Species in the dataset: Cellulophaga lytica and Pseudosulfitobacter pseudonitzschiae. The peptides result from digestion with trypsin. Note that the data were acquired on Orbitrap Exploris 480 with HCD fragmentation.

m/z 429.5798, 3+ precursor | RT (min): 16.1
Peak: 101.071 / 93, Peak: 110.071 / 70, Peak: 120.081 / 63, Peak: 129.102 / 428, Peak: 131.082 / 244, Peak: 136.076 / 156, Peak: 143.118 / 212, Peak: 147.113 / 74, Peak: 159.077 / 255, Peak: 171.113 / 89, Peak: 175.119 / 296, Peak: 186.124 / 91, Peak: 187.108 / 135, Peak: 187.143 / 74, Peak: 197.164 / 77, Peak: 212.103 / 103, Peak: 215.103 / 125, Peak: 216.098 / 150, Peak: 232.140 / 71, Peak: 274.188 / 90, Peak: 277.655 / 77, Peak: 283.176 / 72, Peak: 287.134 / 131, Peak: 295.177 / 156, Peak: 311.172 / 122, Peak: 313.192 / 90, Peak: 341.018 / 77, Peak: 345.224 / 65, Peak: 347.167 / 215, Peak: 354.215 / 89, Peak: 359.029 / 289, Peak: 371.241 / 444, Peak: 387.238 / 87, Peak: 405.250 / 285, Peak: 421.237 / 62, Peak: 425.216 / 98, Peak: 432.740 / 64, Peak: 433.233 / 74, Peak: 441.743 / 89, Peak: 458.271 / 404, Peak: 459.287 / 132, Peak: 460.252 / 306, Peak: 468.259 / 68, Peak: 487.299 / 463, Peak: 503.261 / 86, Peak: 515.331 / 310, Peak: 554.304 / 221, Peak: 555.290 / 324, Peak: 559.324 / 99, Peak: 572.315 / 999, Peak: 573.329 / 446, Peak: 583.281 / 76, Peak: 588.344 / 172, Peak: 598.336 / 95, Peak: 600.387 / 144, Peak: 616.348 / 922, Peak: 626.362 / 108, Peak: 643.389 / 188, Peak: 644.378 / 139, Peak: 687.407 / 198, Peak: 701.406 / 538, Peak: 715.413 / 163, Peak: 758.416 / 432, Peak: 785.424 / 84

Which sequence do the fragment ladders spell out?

Taking the precursor at m/z 429.5798 with its charge of 3+, we get a neutral mass of 1285.718 Da.

Start at 19.018 (water plus a proton) and follow the y series from the C-terminus:
y1 175.119: +156.101 = R
y2 274.188: +99.069 = V
y3 371.241: +97.053 = P
y4 458.271: +87.030 = S
y5 572.315: +114.044 = N
y ion 785.424: +213.109 = maybe G + R, or N + V; order not shown
Subtract the last y ion from the whole peptide (MH+): 501.30 = a gap of unknown composition

The b ladder begins at 1.007 (a proton) and is read from the N-terminus:
b ion 405.250: +404.243 = a gap of unknown composition
b ion 559.324: +154.074 = maybe G + P; order not shown
b ion 616.348: +57.024 = G
b ion 715.413: +99.065 = V

Given the precursor mass, the b ion at 405.250 and the y ion at 785.424 break bonds that are 97.06 apart: P
Given the precursor mass, the b ion at 559.324 and the y ion at 785.424 break bonds that are 57.02 apart: G

These singly charged ions give only part of the sequence: [gap 404.243]PGGVNSPVR.

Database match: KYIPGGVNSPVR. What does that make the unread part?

- KYI: calculated 404.242, observed 404.243
The peptide's calculated mass is 1285.714 Da.

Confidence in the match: 99%
Explained peaks: 136.076 Y immonium, 175.119 y1, 186.124 y3++, 212.103 internal PGG, 274.188 y2, 277.655 y5-H2O++, 311.172 internal PGGV, 354.215 y3-NH3, 371.241 y3, 387.238 b3-H2O, 405.250 b3, 425.216 internal PGGVN, 432.740 y9-H2O++, 433.233 y9-NH3++, 441.743 y9++, 458.271 y4, 554.304 y5-H2O, 555.290 y5-NH3, 559.324 b5, 572.315 y5, 598.336 b6-H2O, 616.348 b6, 715.413 b7, 785.424 y8
Likely also present: TGGALLGDR, charge 2, m/z 430.24; its peaks: 159.077 b2, 216.098 b3, 287.134 b4, 347.167 y3, 460.252 y4, 758.416 y8